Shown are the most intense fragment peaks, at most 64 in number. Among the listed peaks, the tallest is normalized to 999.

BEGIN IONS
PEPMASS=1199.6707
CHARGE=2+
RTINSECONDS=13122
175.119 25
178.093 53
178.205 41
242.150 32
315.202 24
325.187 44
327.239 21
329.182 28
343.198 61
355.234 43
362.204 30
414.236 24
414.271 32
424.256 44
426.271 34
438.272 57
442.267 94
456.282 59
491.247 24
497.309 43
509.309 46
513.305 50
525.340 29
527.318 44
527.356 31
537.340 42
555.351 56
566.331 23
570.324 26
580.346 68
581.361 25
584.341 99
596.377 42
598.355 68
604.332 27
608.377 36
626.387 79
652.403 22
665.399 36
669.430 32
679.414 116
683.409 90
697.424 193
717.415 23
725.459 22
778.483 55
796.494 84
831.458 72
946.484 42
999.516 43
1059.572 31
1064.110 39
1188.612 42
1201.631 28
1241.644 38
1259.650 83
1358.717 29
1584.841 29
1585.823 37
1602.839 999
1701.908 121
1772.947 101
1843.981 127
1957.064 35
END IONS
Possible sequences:
1. VTAGLIAAVPFVAEIDNLLESQK (0.99)
PTMs: none | Error: +4.7 ppm | Bonds covered: 16 of 22 | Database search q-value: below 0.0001 | Protein match: Integrator complex subunit 4 (IntS4, Q9W3E1) | Taxon: Drosophila melanogaster | Measured neutral mass: 2397.327 Da | Order not shown by the fragments: V1-G4, P10-F11, S21-K23
Fragment matches: {"int(AGL)": 242.15, "b(4)": 329.18, "int(TAGL)": 343.20, "int(AGLI)": 355.23, "y(3)": 362.20, "a(5)": 414.27, "b(5)-H2O": 424.26, "b(5)": 442.27, "y(4)": 491.25, "a(6)": 527.36, "b(6)-H2O": 537.34, "b(6)": 555.35, "y(5)": 604.33, "b(7)-H2O": 608.38, "b(7)": 626.39, "a(8)": 669.43, "b(8)-H2O": 679.41, "b(8)": 697.42, "y(6)": 717.42, "b(9)-H2O": 778.48, "b(9)": 796.49, "y(7)": 831.46, "y(8)": 946.48, "y(9)": 1059.57, "y(10)": 1188.61, "y(11)-H2O": 1241.64, "y(11)": 1259.65, "y(12)": 1358.72, "y(14)-H2O": 1584.84, "y(14)-NH3": 1585.82, "y(14)": 1602.84, "y(15)": 1701.91, "y(16)": 1772.95, "y(17)": 1843.98, "y(18)": 1957.06}

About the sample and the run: The specimen is from Drosophila melanogaster. The sample: strain: S2R+; material: cells; genotype: control knockdown (lacZ dsRNA). The sample was digested using trypsin. Instrument = Q Exactive Plus; fragmentation = HCD.